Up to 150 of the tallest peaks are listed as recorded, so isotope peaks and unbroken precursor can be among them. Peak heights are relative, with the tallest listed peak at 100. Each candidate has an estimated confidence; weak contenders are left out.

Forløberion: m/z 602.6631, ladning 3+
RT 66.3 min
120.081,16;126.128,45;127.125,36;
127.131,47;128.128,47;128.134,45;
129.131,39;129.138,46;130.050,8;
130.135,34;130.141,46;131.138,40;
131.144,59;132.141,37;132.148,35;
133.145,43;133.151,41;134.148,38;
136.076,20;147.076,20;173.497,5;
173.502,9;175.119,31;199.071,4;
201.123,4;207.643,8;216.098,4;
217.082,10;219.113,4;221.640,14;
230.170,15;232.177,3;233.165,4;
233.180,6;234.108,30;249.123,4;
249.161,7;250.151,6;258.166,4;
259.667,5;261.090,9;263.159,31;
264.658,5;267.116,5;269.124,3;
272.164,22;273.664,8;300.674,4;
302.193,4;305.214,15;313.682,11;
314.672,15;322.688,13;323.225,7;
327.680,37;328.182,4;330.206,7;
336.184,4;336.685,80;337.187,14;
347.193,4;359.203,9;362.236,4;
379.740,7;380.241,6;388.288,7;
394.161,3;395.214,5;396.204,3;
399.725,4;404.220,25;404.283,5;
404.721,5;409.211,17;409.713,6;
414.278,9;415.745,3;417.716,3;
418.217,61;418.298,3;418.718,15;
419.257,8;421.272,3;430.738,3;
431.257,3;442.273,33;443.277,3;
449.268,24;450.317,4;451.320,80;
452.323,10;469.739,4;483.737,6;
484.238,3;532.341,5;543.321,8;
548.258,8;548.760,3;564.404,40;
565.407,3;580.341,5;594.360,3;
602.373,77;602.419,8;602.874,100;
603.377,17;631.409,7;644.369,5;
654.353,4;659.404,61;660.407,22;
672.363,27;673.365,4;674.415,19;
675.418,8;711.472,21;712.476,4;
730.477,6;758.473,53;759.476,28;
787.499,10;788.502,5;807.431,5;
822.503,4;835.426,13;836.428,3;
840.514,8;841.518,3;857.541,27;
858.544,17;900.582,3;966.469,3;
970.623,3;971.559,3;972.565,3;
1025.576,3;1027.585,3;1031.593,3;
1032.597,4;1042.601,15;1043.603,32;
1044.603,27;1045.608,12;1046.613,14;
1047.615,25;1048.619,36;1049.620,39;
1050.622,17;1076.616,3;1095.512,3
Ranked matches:
- [TMTpro]-HTEYMEFLK[TMTpro]: 0.99
Modifications: a TMTpro tag on the N-terminus and a TMTpro tag on K9
Chemical formula: C71[13C]14H130N14[15N]4O22S
Calculated monoisotopic mass: 1804.9679 Da
Precursor error: -0.2 ppm
Observed mass: 1804.967 Da
Order not fixed by the main ion series: none
Fragment matches: immonium F at 120.081, reporter at 126.128, reporter at 127.125, reporter at 127.131, reporter at 128.128, reporter at 128.134, reporter at 129.131, reporter at 129.138, reporter at 130.135, reporter at 130.141, reporter at 131.138, reporter at 131.144, reporter at 132.141, reporter at 132.148, reporter at 133.145, reporter at 133.151, reporter at 134.148, immonium Y at 136.076, b1^2 at 221.640, internal ME at 261.090, b2-18^2 at 263.159, b2^2 at 272.164, whole tag at 305.214, b3-18^2 at 327.680, b3-18^2 M+1 at 328.182, b3^2 at 336.685, b3^2 M+1 at 337.187, internal TEY at 394.161, b4-18^2 at 409.211, b4-18^2 M+1 at 409.713, a1 at 414.278, b4^2 at 418.217, b4^2 M+1 at 418.718, b1 at 442.273, b1 M+1 at 443.277, y1 at 451.320, y1 M+1 at 452.323, b5^2 at 483.737, b5^2 M+1 at 484.238, b2 at 543.321, b6^2 at 548.258, b6^2 M+1 at 548.760, y2 at 564.404, y2 M+1 at 565.407, a3 at 644.369, b3-18 at 654.353, b3 at 672.363, b3 M+1 at 673.365, y3 at 711.472, y3 M+1 at 712.476, a4 at 807.431, y4-18 at 822.503, b4 at 835.426, b4 M+1 at 836.428, y4 at 840.514, y4 M+1 at 841.518, b5 at 966.469, y5 at 971.559, y5 M+1 at 972.565, b6 at 1095.512

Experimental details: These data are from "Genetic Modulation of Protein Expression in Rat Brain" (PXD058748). The sample material stems from Rattus norvegicus. Proteolysis was carried out with trypsin. Instrument: Orbitrap Fusion; fragmentation: HCD.